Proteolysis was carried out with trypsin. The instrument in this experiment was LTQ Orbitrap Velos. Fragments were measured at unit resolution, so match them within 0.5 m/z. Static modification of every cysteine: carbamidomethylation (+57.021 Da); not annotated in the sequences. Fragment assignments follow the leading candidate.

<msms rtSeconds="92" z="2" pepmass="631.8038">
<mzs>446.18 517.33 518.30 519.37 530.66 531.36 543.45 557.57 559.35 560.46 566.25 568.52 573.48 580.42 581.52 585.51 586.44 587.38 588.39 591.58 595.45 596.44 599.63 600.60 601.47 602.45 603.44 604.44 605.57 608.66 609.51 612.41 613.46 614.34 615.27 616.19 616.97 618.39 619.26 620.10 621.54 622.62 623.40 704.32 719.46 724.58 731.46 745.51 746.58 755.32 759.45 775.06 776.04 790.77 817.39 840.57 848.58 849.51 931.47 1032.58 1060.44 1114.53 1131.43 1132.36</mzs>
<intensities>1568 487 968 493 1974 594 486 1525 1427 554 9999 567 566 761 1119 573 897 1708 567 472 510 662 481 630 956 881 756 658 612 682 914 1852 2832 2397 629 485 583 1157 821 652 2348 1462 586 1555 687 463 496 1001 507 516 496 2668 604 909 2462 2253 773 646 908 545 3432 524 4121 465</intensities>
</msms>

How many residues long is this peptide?
11 residues.

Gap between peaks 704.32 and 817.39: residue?
The match is leucine or isoleucine (L/I): gap 113.07, residue mass 113.08.

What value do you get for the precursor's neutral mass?
1261.593 Da, the result of (m/z minus 1.00728) times 2.

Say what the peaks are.
b10	1131.43
b9	1060.44
b7	817.39
y4	446.18
b6	704.32
y5	559.35
y6	745.51
b5	518.30
b8	931.47
y5 iso1	560.46
b10-NH3	1114.53
y6 iso1	746.58
b10 iso1	1132.36

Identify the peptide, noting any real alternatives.
#1 APFDSWLNEAL - confident, 99%

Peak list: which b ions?
b5, b6, b7, b8, b9 and b10.

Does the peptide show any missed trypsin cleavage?
No, none.